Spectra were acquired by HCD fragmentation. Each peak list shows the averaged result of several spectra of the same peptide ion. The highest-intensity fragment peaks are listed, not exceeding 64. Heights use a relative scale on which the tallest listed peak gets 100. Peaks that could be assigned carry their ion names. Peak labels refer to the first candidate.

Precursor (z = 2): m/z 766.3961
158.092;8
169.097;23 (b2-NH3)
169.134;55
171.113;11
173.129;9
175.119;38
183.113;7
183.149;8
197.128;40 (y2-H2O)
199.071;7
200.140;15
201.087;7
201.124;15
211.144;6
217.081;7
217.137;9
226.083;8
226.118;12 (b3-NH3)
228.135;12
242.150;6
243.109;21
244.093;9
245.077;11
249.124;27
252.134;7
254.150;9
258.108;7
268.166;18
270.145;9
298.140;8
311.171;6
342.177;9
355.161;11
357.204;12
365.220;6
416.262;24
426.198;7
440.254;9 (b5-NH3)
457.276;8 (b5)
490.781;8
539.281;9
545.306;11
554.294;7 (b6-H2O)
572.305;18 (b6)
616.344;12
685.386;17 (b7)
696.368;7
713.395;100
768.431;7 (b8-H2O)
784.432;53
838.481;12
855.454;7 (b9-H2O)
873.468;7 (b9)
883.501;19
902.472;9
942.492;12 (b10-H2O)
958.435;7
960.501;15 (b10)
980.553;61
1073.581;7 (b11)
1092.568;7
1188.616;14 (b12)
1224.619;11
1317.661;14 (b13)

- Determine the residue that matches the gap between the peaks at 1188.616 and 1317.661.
  The separation is 129.045, consistent with glutamate (E) at residue mass 129.043.

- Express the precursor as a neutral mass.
  1530.778 Da, calculated as (m/z − 1.00728) × 2.

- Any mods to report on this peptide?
  Negative.

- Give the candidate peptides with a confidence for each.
  KGGTIDITSSIDEPV
Est. probability: 0.98
Close rivals: none close